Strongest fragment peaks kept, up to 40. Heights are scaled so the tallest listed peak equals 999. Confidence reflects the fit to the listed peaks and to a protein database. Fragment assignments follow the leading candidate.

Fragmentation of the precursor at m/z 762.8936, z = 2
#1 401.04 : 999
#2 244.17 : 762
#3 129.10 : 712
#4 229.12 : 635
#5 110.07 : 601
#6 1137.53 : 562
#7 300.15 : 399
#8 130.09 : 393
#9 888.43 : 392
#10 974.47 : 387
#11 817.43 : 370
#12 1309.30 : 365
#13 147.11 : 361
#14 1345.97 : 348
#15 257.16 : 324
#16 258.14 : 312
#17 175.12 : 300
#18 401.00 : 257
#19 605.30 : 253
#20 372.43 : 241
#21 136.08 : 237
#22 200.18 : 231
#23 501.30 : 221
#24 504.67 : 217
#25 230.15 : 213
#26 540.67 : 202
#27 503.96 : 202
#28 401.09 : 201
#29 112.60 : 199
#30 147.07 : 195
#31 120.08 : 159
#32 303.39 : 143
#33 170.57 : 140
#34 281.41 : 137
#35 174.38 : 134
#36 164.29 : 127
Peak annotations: 110.07: imm H, 129.10: y1-H2O, 130.09: y1-NH3, 136.08: imm Y, 147.11: y1, 229.12: b2, 257.16: y2-H2O, 258.14: y2-NH3, 300.15: b3, 817.43: y6, 974.47: b9, 1137.53: b10
Potential peptides:
1. LDALSHAHEYLQK (confidence 0.99)
Modified residues: none | Formula: C68H105N19O21 | Precursor error: -0.4 ppm | Share of listed intensity explained: 44% | Bond coverage: 6 of 12 | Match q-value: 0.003 | Source protein: Putative gelsolin (G4VIJ1)

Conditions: The sample originates from Schistosoma mansoni. The sample: material: esophageal fragment of adult worm; time: adult, 45 days after mouse infection. Digest: trypsin. What were the spectra measured on? Q Exactive HF.